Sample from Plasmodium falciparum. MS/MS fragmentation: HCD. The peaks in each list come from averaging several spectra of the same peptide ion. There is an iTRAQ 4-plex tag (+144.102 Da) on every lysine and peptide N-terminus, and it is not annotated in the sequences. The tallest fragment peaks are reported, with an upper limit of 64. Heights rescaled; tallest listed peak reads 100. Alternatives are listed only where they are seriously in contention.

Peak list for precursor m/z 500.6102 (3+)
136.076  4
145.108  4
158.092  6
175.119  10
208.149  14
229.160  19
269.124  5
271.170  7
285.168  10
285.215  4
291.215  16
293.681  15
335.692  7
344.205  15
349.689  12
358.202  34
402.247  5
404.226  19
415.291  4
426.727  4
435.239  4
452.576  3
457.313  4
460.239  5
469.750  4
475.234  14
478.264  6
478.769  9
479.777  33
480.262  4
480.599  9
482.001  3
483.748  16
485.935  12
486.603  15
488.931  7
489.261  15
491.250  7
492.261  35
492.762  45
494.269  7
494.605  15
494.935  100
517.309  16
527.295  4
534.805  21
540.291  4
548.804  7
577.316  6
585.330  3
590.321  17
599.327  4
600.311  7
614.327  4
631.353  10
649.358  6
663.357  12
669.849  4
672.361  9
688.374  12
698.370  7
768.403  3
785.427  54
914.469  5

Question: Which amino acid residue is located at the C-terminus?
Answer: R = arginine.

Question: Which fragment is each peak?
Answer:
mz,ion
145.108,intact tag
158.092,y1-NH3
175.119,y1
229.160,b2^2
269.124,internal PGN
285.168,b3-NH3^2
293.681,b3^2
349.689,b4-NH3^2
358.202,b4^2
404.226,y3
426.727,b6-NH3^2
435.239,b6^2
457.313,b2
483.748,b7-NH3^2
492.261,b7^2
494.605,parent-H2O^3
494.935,parent-NH3^3
517.309,y4
540.291,b8-NH3^2
548.804,b8^2
590.321,b9-H2O^2
599.327,b9^2
600.311,y10^2
614.327,y5-NH3
631.353,y5
663.357,b10^2
688.374,y6
698.370,b4-NH3
768.403,y7-NH3
785.427,y7
914.469,y8

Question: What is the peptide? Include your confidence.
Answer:
1. RREEPGNITQR 99%